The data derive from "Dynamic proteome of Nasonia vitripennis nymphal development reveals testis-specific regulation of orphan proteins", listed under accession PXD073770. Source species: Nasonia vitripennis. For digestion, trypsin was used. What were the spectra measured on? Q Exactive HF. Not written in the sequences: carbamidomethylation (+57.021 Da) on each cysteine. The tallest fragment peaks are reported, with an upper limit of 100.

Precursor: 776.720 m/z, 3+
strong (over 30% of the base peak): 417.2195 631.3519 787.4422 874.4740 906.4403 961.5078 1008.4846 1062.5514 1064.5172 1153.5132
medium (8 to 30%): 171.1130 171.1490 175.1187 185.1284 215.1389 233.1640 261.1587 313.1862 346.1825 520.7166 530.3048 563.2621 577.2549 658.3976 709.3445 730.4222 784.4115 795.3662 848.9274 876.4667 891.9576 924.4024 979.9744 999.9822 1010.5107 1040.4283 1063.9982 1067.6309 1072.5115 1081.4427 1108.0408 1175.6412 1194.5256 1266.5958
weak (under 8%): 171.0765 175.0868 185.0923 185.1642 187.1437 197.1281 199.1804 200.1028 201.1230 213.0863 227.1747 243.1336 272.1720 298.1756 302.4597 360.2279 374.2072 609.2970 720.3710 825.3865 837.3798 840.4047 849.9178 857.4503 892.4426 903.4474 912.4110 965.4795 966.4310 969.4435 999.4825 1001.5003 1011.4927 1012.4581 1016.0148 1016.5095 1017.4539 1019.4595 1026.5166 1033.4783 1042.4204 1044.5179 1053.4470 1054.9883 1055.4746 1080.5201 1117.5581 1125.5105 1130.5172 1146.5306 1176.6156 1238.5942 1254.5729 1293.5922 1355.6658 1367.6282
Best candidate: LAQGFDEQELLTSSGVTLAGNR plus a sodium ion in place of a proton (+21.982 Da), site not determined
Assignment confidence: very likely, 90%
Not ruled out: none
Protein match: Profilin (100114163, A0A7M7G7T1)
Location: 46-67
Organism: Nasonia vitripennis
Precursor neutral mass: 2327.138 Da
Peak labels: 1008.4846 = y19(2+), 631.3519 = y6, 1062.5514 = y11, 787.4422 = y8, 961.5078 = y10, 874.4740 = y9, 417.2195 = y4, 1153.5132 = b10, 906.4403 = y17(2+), 530.3048 = y5, 1040.4283 = b9, 1063.9982 = y20-NH3(2+), 185.1284 = b2, 346.1825 = y3, 730.4222 = y7, 979.9744 = y18(2+), 1072.5115 = y20(2+), 1266.5958 = b11, 1108.0408 = y21(2+), 175.1187 = y1, 848.9274 = y16(2+), 999.9822 = y19-H2O(2+) 13C, 1175.6412 = y12, 215.1389 = internal LT, 313.1862 = b3, 784.4115 = y15(2+), 199.1804 = internal LL-CO, 1125.5105 = a10, 197.1281 = internal LT-H2O, 201.1230 = internal VT, 999.4825 = y19-H2O(2+), 200.1028 = internal AQ, 187.1437 = internal LT-CO, 720.3710 = y14(2+), 1238.5942 = a11, 227.1747 = internal LL, 857.4503 = y9-NH3